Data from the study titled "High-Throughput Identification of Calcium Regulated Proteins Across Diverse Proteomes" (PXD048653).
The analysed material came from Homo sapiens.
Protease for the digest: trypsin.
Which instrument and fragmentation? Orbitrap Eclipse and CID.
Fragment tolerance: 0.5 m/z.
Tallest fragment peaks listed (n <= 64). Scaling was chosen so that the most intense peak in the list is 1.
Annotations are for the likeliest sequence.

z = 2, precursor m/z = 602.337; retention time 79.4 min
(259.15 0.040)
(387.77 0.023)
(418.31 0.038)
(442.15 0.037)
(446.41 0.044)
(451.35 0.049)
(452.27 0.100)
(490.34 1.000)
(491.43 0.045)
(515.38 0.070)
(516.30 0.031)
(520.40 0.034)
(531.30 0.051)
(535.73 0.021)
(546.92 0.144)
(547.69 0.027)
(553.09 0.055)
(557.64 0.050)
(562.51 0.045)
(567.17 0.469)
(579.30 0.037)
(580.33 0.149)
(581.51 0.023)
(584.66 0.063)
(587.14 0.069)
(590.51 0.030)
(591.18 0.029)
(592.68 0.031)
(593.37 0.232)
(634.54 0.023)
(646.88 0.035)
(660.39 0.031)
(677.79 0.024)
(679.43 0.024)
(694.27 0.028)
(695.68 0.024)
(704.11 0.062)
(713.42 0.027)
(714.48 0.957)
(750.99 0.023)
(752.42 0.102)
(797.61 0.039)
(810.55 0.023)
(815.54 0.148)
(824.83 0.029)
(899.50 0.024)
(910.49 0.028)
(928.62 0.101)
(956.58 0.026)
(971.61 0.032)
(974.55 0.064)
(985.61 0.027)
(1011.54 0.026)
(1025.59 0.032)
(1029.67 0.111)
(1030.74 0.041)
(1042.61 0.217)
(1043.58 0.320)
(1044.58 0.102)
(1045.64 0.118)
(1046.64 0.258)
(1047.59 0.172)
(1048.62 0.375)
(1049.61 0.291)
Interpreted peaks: 490.34: y4 | 752.42: y6 | 452.27: b1 | 714.48: b3 | 815.54: b4 | 928.62: b5 | 1029.67: b6 | 910.49: b5-18 | 593.37: p-18^2 | 491.43: y4 M+1 | 1030.74: b6 M+1
Best hit: [TMTpro]-FFDTITR (98%)
Mods: a TMTpro tag on the N-terminus | Formula: C50[13C]7H87N11[15N]2O15 | Bond coverage: 5 of 6 | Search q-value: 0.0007 | Protein: Nuclear exosome regulator NRDE2 (NRDE2, Q9H7Z3) | Position in protein: 1020-1026 | Order not fixed by the main ion series: F2-D3